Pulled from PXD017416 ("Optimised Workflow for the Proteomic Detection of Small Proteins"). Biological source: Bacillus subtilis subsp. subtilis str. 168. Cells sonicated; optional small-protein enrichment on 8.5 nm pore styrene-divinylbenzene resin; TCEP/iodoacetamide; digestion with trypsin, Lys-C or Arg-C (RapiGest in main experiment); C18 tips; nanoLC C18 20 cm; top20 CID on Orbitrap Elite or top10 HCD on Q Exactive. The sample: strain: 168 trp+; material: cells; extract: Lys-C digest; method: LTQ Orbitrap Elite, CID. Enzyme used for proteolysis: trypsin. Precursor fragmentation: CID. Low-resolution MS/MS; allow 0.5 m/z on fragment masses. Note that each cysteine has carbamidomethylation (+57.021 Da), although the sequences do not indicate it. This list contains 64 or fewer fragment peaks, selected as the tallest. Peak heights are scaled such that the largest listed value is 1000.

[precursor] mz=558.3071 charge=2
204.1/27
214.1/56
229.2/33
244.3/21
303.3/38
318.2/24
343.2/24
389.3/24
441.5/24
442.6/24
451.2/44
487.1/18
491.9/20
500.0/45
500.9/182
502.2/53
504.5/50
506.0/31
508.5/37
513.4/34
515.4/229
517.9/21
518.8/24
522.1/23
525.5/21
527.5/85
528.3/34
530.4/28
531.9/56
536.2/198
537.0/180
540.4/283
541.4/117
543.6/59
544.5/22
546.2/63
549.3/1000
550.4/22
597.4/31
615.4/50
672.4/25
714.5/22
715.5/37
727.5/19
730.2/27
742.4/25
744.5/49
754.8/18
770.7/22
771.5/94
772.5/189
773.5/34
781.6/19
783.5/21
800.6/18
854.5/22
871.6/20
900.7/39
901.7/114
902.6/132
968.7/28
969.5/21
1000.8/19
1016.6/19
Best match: VNGTEILAGNK
Reliability: very high
Runners-up: nothing close
Modified residues: none
Formula: C47H82N14O17
Monoisotopic mass: 1114.5982 Da
Precursor mass error: +1.3 ppm
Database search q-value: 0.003
Protein: Cadmium, zinc and cobalt-transporting ATPase (cadA, O32219)
Residues: 474-484
Observed mass: 1114.600 Da
Fragment assignments: 549.3 (prec-18^2+) | 902.6 (y9) | 214.1 (b2) | 615.4 (y6) | 744.5 (y7) | 389.3 (y4) | 318.2 (y3) | 244.3 (y2-17)